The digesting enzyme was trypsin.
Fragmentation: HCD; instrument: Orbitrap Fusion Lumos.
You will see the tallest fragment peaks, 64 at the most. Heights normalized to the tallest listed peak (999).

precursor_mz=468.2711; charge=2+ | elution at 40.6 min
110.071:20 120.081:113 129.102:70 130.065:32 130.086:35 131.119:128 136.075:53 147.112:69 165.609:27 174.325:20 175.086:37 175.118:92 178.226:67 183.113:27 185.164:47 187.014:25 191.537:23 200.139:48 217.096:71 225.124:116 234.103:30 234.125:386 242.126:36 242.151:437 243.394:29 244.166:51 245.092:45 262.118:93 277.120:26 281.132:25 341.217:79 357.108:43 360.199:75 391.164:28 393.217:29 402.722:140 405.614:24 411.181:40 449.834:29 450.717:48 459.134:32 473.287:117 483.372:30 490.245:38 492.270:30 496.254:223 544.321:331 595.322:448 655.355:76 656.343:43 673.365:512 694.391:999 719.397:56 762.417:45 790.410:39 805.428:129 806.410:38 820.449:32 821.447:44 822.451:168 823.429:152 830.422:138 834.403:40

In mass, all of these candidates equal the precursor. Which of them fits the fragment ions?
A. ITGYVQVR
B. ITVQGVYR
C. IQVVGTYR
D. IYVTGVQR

C: IQVVGTYR. Totals of matched b and y ions: 2 for A, 2 for B, 7 for C and 2 for D.

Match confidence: secure
Peak labels:
mz,ion
136.075,Y immonium
175.118,y1
225.124,b2-NH3
242.151,b2
341.217,b3
402.722,y7-H2O^2
496.254,y4
595.322,y5
694.391,y6
805.428,y7-NH3
822.451,y7